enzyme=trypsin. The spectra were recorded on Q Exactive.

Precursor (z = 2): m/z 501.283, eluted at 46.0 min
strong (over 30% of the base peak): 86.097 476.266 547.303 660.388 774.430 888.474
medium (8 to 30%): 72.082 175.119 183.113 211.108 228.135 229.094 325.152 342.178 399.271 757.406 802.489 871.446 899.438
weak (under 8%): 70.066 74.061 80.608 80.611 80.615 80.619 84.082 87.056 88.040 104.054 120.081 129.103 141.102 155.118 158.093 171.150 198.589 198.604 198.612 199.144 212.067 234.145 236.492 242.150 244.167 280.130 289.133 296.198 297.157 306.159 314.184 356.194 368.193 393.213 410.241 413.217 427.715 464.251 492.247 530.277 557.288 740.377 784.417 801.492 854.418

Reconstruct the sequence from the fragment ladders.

The precursor sits at m/z 501.283 with charge 2+, so the neutral mass is 1000.551 Da.

y ions in order from the C-terminus, measured from water plus a proton (19.018):
y1 175.119: +156.101 = R
y2 306.159: +131.040 = M
y4 476.266: +170.107 = a mass that would fit A + V, or G + L/I
y5 547.303: +71.037 = A
y6 660.388: +113.085 = L/I
y7 774.430: +114.042 = N
y8 888.474: +114.044 = N
Subtracting the last y ion from MH+: 113.08 = L/I

b series (read from the N-terminus; start 1.007, a proton):
b2 228.135: +227.128 = a mass that would fit A + R, or L/I + N, or Q + V
b3 342.178: +114.043 = N

What the steps support is LNNLA(170.107 Da)MR; they leave the rest open. Any L could be I.

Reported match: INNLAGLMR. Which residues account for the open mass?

170.107: GL, 170.106 by calculation
Its calculated mass is 1000.549 Da, and the precursor gives 1000.551.

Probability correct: 0.99
Marked peaks:
86.097,immonium L/I
547.303,y5
774.430,y7
476.266,y4
888.474,y8
660.388,y6
228.135,b2
342.178,b3
871.446,y8-NH3
175.119,y1
325.152,b3-NH3
229.094,internal NN
211.108,b2-NH3
757.406,y7-NH3
289.133,y2-NH3
87.056,immonium N
242.150,internal LAG
306.159,y2
530.277,y5-NH3
158.093,y1-NH3
104.054,immonium M
314.184,a3
413.217,internal NNLA
356.194,internal NLAG